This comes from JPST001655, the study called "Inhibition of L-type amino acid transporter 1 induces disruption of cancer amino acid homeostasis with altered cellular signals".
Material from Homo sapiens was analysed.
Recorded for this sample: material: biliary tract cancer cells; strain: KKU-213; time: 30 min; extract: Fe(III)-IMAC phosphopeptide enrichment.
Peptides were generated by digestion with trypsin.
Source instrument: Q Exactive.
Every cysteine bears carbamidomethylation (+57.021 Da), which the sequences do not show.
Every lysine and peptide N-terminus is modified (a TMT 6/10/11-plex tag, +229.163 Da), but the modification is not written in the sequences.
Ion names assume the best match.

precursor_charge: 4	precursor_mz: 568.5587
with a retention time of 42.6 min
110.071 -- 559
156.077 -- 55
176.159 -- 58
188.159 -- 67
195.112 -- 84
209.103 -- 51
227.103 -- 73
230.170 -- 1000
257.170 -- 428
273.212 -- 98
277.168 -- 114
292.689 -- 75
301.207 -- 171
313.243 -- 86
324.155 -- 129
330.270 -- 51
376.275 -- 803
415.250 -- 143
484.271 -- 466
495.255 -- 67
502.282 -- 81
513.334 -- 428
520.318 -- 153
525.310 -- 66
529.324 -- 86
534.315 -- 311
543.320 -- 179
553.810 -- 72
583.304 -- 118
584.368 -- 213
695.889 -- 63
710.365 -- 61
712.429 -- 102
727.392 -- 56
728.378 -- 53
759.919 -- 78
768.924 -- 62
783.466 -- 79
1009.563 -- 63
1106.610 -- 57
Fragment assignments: 110.071 (imm. H); 195.112 (internal PP); 209.103 (internal AH); 227.103 (internal PE); 230.170 (tag ion); 257.170 (y2++); 273.212 (a1); 292.689 (y3++); 301.207 (b1); 324.155 (internal PPE); 376.275 (y1); 415.250 (b2); 484.271 (b3-H3PO4); 513.334 (y2); 534.315 (b6-H3PO4++); 553.810 (y9++); 583.304 (b6++); 584.368 (y3); 695.889 (b9-H3PO4++); 710.365 (b5-H3PO4); 712.429 (y5); 759.919 (b11-H3PO4++); 783.466 (y6); 1009.563 (y8); 1106.610 (y9)
Suggested sequence: ANS(+79.97)PEKPPEAGAAHK
Match probability: 99%
Other possibilities: none in contention
Chemical formula: C88[13C]12H163N23[15N]3O31P
Precursor mass error: +1.2 ppm
Explained intensity: 82%
Bond coverage: 9 of 14
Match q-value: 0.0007
Protein match: Leucine-rich repeat and WD repeat-containing protein 1 (LRWD1, Q9UFC0)
Protein's organism: Homo sapiens